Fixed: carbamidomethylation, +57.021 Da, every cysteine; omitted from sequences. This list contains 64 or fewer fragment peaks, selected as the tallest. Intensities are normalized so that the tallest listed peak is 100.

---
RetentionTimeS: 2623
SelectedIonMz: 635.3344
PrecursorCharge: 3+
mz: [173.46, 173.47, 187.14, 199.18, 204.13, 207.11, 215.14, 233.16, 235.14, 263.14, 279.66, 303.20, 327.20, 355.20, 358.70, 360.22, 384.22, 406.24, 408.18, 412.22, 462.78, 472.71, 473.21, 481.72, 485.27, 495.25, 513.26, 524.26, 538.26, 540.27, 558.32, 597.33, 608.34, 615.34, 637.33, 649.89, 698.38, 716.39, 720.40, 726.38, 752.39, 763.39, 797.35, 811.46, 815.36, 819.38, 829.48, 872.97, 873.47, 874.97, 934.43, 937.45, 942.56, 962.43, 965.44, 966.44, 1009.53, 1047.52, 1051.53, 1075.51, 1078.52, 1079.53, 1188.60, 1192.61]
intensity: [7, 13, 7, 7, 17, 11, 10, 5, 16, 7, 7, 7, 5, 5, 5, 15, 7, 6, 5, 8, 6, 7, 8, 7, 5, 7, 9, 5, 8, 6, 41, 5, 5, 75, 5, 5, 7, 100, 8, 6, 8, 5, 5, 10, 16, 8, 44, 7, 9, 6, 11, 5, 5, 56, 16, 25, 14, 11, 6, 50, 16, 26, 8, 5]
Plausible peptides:
* DSNRPTGSFLLTGPTGVGK - very strong
Mods: none
Mass error: +0.8 ppm
Neutral mass: 1902.981 Da
Residues the ladder does not order: D1-R4, P5-S8, P14-T15, G18-K19
Explained peaks: y8 716.39; y7 615.34; b9 962.43; b10 1075.51; y9 829.48; y6 558.32; y2 204.13; b8 815.36; y4 360.22; a10 1047.52; a9 934.43; y9-H2O 811.46; internal LT 215.14; b10^2 538.26; b11 1188.60; internal PTGVG 412.22; b4 473.21; b9-H2O^2 472.71; y6^2 279.66; internal LT-CO 187.14; b9^2 481.72; y8-H2O 698.38; y3 303.20; y9-H2O^2 406.24; y10-H2O^2 462.78; b8-H2O 797.35; internal PTGV 355.20; y7-H2O 597.33; y10 942.56; y8^2 358.70; y13-H2O^2 608.34; b8^2 408.18

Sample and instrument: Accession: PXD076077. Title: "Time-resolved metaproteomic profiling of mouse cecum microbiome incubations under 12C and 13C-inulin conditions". For digestion, trypsin was used. The spectra come from Orbitrap Fusion, and fragmentation was by HCD.